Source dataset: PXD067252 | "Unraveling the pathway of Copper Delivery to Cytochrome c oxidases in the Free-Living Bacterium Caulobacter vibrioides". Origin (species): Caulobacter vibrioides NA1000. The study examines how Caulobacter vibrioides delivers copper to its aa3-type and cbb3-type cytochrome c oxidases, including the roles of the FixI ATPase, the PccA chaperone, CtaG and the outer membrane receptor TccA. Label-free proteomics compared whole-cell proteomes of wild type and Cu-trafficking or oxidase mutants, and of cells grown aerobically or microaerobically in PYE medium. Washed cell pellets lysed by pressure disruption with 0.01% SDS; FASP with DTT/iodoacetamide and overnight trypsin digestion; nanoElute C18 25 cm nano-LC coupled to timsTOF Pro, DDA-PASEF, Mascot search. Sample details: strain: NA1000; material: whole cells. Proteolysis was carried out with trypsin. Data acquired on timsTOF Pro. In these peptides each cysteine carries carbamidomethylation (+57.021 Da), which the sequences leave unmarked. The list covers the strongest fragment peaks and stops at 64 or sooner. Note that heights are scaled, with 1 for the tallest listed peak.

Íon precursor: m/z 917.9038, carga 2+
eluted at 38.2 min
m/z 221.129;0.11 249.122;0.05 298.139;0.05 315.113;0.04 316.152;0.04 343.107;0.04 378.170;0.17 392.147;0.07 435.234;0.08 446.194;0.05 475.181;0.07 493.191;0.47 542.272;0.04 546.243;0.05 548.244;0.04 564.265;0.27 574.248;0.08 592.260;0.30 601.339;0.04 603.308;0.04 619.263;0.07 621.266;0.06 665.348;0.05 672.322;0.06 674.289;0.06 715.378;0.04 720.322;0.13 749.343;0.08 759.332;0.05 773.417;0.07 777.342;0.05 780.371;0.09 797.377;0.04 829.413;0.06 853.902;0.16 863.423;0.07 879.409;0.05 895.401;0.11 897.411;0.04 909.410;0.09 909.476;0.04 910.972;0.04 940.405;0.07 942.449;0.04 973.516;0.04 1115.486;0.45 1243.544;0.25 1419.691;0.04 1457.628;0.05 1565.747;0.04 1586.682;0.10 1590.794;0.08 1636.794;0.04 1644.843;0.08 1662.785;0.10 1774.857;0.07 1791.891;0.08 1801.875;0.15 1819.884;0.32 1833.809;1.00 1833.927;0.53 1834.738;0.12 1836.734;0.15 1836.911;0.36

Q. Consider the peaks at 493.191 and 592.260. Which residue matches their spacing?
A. Here the gap is 99.069, a match for valine (V) with its residue mass of 99.068.

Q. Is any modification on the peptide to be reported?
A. Yes. Modification(s): oxidation on M13.

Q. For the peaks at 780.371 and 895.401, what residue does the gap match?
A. With a residue mass of 115.027, aspartate (D) matches the gap of 115.030.

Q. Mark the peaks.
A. 435.234 [y3], 665.348 [y5], 780.371 [y6], 895.401 [y7], 1115.486 [y9], 1243.544 [y10], 1457.628 [y12], 1586.682 [y13], 249.122 [b2], 378.170 [b3], 493.191 [b4], 592.260 [b5], 720.322 [b6], 777.342 [b7], 940.405 [b8], 475.181 [b4-H2O], 574.248 [b5-H2O], 759.332 [b7-H2O], 221.129 [a2], 564.265 [a5], 749.343 [a7], 392.147 [int. FED]

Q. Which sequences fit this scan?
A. TFEDVQGYDDMVM[Oxidation]LR
Conf.: strong
Other candidates: TFEDVQGYDDM[Oxidation]VMLR [very weak]

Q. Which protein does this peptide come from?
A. GTP cyclohydrolase 1 (folE, Q9AAY3), residues 81 to 95.

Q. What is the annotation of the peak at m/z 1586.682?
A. Identity of m/z 1586.682: y13 - the last 13 residues (EDVQGYDDMVMLR), charge 1+.

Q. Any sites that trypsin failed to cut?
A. No.

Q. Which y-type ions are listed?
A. y3, y5, y6, y7, y9, y10, y12 and y13.